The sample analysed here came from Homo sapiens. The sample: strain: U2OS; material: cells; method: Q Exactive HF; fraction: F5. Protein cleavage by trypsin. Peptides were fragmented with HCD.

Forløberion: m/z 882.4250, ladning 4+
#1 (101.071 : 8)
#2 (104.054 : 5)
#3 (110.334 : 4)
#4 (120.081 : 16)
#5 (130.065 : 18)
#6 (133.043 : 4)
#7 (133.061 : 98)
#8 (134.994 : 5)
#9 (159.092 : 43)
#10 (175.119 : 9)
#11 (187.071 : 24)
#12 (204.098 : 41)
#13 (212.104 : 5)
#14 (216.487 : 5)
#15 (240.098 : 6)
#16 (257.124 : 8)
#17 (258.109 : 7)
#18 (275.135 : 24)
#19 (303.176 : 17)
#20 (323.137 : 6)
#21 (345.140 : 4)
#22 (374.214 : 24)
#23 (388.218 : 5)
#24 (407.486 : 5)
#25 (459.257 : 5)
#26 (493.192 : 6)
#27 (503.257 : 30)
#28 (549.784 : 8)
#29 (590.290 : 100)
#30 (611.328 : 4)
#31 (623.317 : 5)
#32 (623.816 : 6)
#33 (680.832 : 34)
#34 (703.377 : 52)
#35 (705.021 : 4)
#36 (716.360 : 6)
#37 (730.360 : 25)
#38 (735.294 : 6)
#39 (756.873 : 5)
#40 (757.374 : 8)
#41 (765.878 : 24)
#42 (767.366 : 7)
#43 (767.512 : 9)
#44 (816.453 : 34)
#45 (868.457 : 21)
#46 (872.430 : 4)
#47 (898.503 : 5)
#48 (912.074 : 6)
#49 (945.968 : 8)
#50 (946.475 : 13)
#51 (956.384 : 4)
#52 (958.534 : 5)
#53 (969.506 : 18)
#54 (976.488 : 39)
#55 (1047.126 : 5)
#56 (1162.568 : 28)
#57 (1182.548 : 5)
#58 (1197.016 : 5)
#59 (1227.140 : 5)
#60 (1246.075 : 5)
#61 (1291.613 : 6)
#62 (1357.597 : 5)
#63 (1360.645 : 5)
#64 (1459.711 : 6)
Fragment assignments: Imm-Q (101.071); Imm-F (120.081); Imm-C(cam) (133.043); Imm-W (159.092); y1 (175.119); internal-QE-H2O (240.098); internal-QQ (257.124); internal-QE (258.109); y2 (303.176); internal-SQE (345.140); y3 (374.214); internal-TFED (493.192); y4 (503.257); b10-H2O++ (549.784); y5 (590.290); b5 (611.328); b11++ (623.317); b11++ 13C (623.816); b12++ (680.832); y6 (703.377); b13++ (730.360); b14-H2O++ (756.873); b14-NH3++ (757.374); b14++ (765.878); y7 (816.453); b8 (868.457); b16++ (872.430); b17++ (945.968); b17++ 13C (946.475); b9 (969.506); y8 (976.488); y9 (1162.568); b21++ (1182.548); y20-NH3++ (1197.016); y10 (1291.613); b12 (1360.645); b13 (1459.711)
Interpretation: RPTQQGTVTFEDVAVNFSQEEWC(cam)LLSEAQR picked at isotope +1 - 85%
Formula: C152H233N43O52S
Monoisotopic mass: 3524.6630 Da
Intensity explained: 67%
Backbone bonds with an ion: 19 of 29
Order not shown by the fragments: R1-Q5, G6-V8, F10-E11, V15-N16, S18-E20